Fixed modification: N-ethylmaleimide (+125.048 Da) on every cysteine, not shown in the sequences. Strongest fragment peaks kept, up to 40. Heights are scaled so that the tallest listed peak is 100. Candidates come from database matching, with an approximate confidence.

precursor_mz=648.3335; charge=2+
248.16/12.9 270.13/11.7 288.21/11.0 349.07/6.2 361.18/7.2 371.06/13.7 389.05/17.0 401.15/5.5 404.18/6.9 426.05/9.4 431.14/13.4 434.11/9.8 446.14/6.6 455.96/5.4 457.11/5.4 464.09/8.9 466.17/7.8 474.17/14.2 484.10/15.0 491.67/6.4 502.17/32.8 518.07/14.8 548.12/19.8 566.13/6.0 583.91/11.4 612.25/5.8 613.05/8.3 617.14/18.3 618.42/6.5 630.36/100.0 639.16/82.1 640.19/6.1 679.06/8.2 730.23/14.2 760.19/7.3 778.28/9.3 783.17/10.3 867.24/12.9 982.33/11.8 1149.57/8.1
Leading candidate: EAIDHLVANGEK, near certain
Formula: C55H90N16O20; Theoretical neutral mass: 1294.6517 Da; Precursor mass error: +0.6 ppm; Intensity explained: 40%; Backbone bonds with an ion: 6 of 11; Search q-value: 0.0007; Precursor neutral mass: 1294.652 Da; Stretches of unproven order: A2-I3, A8-K12
Labelled peaks:
ion	m/z
a4	401.15
y8^2	434.11
y9^2	491.67
y5	518.07
b5-18	548.12
b5	566.13
y11^2	583.91
y6	617.14
p-18^2	639.16
b6	679.06
y7	730.23
b7-18	760.19
b7	778.28
y8	867.24
y9	982.33

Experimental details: Digestion enzyme: trypsin. Acquisition: CID on Orbitrap Fusion Lumos. Expect fragment mass errors of up to 0.5 m/z.